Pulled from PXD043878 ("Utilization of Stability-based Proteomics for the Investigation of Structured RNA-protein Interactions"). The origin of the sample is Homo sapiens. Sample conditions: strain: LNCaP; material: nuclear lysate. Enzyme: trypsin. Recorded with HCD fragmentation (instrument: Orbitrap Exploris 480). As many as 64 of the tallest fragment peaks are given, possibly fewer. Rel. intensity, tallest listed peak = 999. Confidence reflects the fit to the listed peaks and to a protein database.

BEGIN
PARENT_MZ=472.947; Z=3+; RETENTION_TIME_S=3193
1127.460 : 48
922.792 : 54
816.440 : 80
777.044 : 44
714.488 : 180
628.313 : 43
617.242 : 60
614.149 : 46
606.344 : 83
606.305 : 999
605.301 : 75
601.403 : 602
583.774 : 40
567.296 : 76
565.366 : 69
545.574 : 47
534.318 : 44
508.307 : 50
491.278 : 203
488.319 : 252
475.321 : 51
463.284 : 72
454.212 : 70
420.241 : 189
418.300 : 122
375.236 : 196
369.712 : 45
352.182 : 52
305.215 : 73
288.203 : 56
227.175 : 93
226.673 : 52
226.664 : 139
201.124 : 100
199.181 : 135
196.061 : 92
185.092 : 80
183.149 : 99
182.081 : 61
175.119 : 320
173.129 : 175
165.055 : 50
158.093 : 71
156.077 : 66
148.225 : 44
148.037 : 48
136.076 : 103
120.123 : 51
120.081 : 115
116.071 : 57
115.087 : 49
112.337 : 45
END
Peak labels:
- y1, 175.119
- y2, 288.203
- y3, 375.236
- y4, 488.319
- y5, 601.403
- y6, 714.488
- b1, 420.241
- b2, 491.278
- b3, 606.305
- b5, 816.440
- y1-NH3, 158.093
- a2, 463.284
- internal-IS-CO, 173.129
- internal-IL-CO, 199.181
- internal-IS, 201.124
- internal-IL, 227.175
- tag ion, 305.215
Call: (tmtpro)-DADPILISLR, 0.99
Formula: C57[13C]7H110N14[15N]2O19
Monoisotopic mass: 1415.8309 Da
Matched intensity: 63%
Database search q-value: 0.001
Taxon: Homo sapiens
Precursor neutral mass: 1415.819 Da
Order not fixed by the main ion series: none